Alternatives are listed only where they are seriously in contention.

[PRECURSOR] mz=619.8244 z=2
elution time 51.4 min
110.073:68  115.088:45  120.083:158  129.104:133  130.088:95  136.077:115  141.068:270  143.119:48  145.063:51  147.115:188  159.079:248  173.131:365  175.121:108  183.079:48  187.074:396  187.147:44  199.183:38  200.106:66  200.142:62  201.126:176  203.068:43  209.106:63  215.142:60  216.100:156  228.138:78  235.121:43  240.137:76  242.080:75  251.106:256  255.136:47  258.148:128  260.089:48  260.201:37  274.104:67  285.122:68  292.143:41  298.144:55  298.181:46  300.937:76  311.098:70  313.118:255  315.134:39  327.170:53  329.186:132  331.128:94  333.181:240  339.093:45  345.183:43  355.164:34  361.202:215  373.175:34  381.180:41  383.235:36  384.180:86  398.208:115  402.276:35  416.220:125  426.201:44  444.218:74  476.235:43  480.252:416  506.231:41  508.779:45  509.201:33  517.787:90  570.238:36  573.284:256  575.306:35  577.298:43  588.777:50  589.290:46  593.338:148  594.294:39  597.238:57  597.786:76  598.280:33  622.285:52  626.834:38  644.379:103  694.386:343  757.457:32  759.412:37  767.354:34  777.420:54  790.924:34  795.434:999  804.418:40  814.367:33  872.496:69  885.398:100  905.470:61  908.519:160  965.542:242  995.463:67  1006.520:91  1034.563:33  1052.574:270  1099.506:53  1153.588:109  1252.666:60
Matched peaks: 147.12 y1 +K, 333.18 y3 +GE, 480.25 y4 +F, 593.34 y5 +I, 694.39 y6 +T, 795.43 y7 +T, 908.52 y8 +L, 965.54 y9 +G, 1052.57 y10 +S, 187.07 b2 +AD, 274.10 b3 +S, 331.13 b4 +G, 444.22 b5 +L, 129.10 y1-H2O, 130.09 y1-NH3, 258.15 y2-H2O, 777.42 y7-H2O, 1034.56 y10-H2O, 517.79 y10-H2O++, 575.31 y11-H2O++, 313.12 b4-H2O, 426.20 b5-H2O, 159.08 a2, 416.22 a5, 145.06 int. SG, 187.15 int. LT-CO, 203.07 int. DS, 215.14 int. LT, 242.08 int. DSG-H2O, 260.09 int. DSG, 373.18 int. DSGL, 120.08 F immonium
Top candidate: ADSGLTTIFGEK (99%)
Monoisotopic mass: 1237.6190 Da
Mass error: +12.3 ppm
Explained intensity: 51%
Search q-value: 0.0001
Organism: Leuconostoc gasicomitatum
Observed mass: 1237.634 Da

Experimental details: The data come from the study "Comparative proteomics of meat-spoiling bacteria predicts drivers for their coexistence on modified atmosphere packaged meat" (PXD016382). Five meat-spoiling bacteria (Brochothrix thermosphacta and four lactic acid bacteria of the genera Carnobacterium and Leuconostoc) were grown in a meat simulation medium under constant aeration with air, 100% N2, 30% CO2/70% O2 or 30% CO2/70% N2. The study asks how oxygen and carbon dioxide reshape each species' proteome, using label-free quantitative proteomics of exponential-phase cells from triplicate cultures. The sample: material: bacterial cells; medium: meat simulation medium; time: exponential growth phase. Digestion enzyme: trypsin. How were the spectra acquired? On Q Exactive HF-X, using HCD.